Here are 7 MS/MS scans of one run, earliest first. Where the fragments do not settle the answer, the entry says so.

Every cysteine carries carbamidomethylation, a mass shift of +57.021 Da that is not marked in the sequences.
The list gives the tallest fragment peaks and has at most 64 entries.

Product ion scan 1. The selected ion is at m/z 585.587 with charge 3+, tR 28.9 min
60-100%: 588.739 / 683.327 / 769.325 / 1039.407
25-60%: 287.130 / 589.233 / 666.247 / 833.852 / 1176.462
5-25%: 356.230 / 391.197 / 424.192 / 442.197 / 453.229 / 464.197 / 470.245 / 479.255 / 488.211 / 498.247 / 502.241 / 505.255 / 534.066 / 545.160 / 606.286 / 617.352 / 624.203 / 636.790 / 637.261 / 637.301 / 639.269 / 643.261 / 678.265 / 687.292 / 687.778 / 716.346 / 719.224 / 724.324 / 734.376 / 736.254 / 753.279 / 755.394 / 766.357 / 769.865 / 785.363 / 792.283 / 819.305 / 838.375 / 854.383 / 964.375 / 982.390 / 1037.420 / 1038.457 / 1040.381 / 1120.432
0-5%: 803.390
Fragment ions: 391.20 [y3], 666.25 [y5], 753.28 [y6], 982.39 [y8], 1039.41 [y9], 1176.46 [y10], 588.74 [y10^2+], 716.35 [b6], 287.13 [y2-NH3], 488.21 [y4-H2O], 736.25 [y6-NH3], 964.38 [y8-H2O], 833.85 [y14-NH3^2+], 424.19 [HGQT internal], 498.25 [FNVH internal]
Proposed sequence: AFFNVHGQTSCDSER
Certainty: 90%

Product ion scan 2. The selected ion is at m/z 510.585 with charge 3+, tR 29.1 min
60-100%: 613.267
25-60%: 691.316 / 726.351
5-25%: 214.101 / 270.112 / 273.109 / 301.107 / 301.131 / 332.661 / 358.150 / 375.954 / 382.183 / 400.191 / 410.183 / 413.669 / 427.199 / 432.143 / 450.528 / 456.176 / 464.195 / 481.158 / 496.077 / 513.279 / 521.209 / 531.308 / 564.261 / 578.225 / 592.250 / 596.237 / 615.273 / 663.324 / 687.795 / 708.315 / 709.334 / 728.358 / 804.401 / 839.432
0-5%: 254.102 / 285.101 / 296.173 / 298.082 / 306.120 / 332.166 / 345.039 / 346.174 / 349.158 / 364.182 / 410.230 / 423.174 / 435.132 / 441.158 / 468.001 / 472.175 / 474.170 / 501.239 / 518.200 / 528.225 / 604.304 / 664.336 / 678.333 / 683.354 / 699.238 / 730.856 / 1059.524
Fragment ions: 427.20 [y3], 613.27 [y5], 726.35 [y6], 839.43 [y7], 592.25 [b5], 691.32 [b6], 804.40 [b7], 270.11 [y4-NH3^2+], 596.24 [y5-NH3], 663.32 [a6], 301.13 [YH internal], 358.15 [GYH internal], 513.28 [HYVI internal], 521.21 [GYHY internal]
Proposed sequence: AGYHYVILGEHDR
Certainty: 99%

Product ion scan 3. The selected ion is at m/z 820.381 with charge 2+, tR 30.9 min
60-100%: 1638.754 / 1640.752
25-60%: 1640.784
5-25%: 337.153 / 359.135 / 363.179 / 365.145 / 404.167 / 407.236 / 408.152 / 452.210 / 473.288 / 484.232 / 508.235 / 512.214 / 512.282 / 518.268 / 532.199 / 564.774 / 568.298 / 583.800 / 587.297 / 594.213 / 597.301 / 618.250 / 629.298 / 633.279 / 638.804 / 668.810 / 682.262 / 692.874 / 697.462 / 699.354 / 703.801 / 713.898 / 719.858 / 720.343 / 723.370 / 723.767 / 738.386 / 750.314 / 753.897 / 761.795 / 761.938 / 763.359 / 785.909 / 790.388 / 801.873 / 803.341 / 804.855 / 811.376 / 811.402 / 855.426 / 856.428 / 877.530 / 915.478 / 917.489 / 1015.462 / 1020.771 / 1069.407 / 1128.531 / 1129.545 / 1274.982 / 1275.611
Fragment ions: 855.43 [y7], 1015.46 [y8], 508.24 [y8^2+], 1128.53 [y9], 564.77 [y9^2+], 1275.61 [y10], 763.36 [y12^2+], 365.15 [b3], 512.21 [b4], 587.30 [y5-NH3], 629.30 [y10-H2O^2+], 682.26 [b11-NH3^2+], 337.15 [a3], 811.38 [parent-H2O^2+], 856.43 [y7 iso1]
Proposed sequence: NSYFICHNQDTIK
Certainty: 90%

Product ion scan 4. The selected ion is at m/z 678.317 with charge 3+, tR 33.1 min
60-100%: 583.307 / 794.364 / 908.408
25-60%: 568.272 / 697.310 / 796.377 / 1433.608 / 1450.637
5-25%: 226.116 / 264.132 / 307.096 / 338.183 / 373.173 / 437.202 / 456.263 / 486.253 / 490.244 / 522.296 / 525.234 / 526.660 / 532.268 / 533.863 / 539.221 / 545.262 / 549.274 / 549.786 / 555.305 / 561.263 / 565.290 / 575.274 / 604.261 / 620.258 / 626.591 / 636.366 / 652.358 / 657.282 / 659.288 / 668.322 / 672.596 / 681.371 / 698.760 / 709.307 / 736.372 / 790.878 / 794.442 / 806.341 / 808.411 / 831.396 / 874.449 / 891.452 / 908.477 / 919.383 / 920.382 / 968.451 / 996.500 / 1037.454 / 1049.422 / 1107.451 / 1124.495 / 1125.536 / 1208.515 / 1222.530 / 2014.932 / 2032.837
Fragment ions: 338.18 [y2], 568.27 [y4], 697.31 [y5], 794.36 [y6], 908.41 [y7], 1037.45 [y8], 1124.50 [y9], 1450.64 [y12], 373.17 [b3], 583.31 [b5], 808.41 [b7], 996.50 [b9], 1125.54 [b10], 1107.45 [y9-NH3], 1208.52 [y10-NH3], 604.26 [y10-H2O^2+], 1433.61 [y12-NH3], 226.12 [b2-H2O], 565.29 [b5-H2O], 891.45 [b8-H2O], 490.24 [b9-NH3^2+], 620.26 [PETEY internal], 657.28 [PQTSEN internal]
Proposed sequence: KDEPLPQTSENPETEYR
Certainty: 99%

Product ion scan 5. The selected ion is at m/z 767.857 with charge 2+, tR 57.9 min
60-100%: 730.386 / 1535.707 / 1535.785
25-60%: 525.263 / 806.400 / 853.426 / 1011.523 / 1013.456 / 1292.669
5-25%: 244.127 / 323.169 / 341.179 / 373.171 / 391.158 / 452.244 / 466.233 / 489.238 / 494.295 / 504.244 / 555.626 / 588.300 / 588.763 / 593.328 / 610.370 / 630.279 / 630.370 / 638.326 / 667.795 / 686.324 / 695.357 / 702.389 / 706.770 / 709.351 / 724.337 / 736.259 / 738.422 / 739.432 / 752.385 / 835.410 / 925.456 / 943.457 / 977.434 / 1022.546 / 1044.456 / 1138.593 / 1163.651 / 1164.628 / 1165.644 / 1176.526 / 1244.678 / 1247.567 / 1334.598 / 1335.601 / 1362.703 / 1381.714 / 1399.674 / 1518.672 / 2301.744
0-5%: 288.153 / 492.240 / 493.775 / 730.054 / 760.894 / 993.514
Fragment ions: 494.30 [y4], 752.39 [y6], 853.43 [y7], 1013.46 [y8], 1176.53 [y9], 588.76 [y9^2+], 1247.57 [y10], 1334.60 [y11], 667.80 [y11^2+], 724.34 [y12^2+], 288.15 [b3], 835.41 [y7-H2O], 341.18 [b4-H2O], 504.24 [b5-H2O], 1335.60 [y11 iso1]
Proposed sequence: SLSAYCTEEFSIK
Certainty: 99%
Another precursor seems to contribute: GPPDLIHPPSPPSPQ (2+), giving 244.13 [y2], 525.26 [y5], 593.33 [b6], 709.35 [y7], 730.39 [b7], 806.40 [y8], 943.46 [y9], 1011.52 [b10]

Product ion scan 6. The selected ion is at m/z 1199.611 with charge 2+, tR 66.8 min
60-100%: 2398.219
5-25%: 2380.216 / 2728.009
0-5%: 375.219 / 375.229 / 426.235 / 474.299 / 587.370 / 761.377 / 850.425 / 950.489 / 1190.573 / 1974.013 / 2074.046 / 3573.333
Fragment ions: 375.22 [y3], 474.30 [y4], 587.37 [y5], 2074.05 [y19], 426.24 [b4], 850.43 [b9-NH3], 2398.22 [parent]
Proposed sequence: QPVTPSSVAVQCSENQVLVEVK
Certainty: 60%

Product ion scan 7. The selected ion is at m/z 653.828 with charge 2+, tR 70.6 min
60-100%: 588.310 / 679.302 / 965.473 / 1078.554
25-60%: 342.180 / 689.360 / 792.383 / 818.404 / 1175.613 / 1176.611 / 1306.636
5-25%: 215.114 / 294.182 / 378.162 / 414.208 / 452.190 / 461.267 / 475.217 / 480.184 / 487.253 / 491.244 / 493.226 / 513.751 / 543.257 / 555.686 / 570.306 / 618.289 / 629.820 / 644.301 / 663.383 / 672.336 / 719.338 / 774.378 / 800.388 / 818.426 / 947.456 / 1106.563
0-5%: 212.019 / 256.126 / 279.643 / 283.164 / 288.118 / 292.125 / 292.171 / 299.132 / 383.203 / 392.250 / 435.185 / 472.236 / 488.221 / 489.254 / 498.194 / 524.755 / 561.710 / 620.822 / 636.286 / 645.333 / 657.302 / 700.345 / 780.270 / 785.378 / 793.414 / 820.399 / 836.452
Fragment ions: 588.31 [y5], 689.36 [y6], 818.40 [y7], 965.47 [y8], 1078.55 [y9], 1175.61 [y10], 342.18 [b3], 489.25 [b4], 618.29 [b5], 719.34 [b6], 570.31 [y5-H2O], 672.34 [y6-NH3], 800.39 [y7-H2O], 947.46 [y8-H2O], 378.16 [FET internal], 475.22 [FETP internal], 487.25 [PLFE internal]
Proposed sequence: MPLFETPTGWK
Certainty: 99%

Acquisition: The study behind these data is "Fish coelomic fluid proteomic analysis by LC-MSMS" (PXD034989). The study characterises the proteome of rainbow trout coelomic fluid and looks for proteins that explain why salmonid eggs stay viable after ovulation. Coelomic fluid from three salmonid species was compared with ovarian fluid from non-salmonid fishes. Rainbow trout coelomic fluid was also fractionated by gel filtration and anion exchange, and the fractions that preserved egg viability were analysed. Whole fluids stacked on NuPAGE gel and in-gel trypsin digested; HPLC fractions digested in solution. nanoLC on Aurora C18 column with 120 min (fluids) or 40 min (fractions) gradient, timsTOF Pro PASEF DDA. Protease for the digest: trypsin. MS instrument: timsTOF Pro.